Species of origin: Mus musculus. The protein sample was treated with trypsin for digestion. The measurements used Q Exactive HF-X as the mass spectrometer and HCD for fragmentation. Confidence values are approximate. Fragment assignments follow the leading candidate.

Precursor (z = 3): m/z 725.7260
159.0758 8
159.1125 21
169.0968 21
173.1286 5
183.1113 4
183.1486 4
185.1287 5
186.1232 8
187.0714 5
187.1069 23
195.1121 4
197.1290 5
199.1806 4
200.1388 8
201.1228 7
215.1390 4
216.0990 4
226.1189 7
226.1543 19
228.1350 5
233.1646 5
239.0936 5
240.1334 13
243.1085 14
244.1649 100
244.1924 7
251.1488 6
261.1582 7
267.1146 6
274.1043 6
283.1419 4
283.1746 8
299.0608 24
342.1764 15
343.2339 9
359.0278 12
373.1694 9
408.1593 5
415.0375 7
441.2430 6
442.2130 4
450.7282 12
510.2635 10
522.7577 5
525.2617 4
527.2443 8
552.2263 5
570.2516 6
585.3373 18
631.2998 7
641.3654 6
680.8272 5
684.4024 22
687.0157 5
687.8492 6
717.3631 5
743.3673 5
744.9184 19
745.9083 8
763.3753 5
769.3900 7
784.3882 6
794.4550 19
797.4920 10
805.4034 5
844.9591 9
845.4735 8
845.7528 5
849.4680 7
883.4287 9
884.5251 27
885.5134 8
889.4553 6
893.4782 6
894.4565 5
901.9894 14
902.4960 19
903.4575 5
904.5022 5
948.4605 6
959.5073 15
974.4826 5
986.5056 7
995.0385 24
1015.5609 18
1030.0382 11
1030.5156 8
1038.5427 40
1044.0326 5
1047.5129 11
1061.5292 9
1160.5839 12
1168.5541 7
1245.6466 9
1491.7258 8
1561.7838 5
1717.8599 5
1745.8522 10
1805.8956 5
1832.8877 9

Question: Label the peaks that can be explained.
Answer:
ion	m/z
y2	244.1649
y19++	1038.5427
y8	884.5251
y18++	995.0385
b2	187.1069
y6	684.4024
b2-H2O	169.0968
a2	159.1125
y13++	744.9184
y14++	794.4550
y2-H2O	226.1543
y16++ M+1	902.4960
y9	1015.5609
y5	585.3373
y17++	959.5073
int VNQ	342.1764
int NQ	243.1085
y16++	901.9894
b3-H2O	240.1334
b11	1160.5839
b9++	450.7282
y19-NH3++	1030.0382
b10	1047.5129
y7	797.4920
y3	343.2339
b9-NH3	883.4287
b4	373.1694
int QV-CO	200.1388
int SA	159.0758
int TV	201.1228
y18-NH3++	986.5056
int FL	261.1582
int VNQV	441.2430
b6-H2O	570.2516
y16-NH3++	893.4782
int SAD	274.1043
int FL-CO	233.1646
int VP	197.1290
int QV	228.1350
b13-H2O++	680.8272
int AD	187.0714
int TV-CO	173.1286
int NT	216.0990
b9-NH3++	442.2130
int TV-H2O	183.1113

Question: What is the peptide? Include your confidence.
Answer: VSADNTVGRFLMSLVNQVPK [99%]

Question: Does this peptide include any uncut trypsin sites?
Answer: n = 1; after R9.

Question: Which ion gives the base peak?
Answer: Peak m/z 244.1649 -> y2: the last 2 residues (PK), charge 1+.

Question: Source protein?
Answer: Eukaryotic translation initiation factor 3 subunit F (Eif3f, Q9DCH4), residues 302 to 321.

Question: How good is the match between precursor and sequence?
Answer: theoretical_mz=725.7245; error=+2.0 ppm.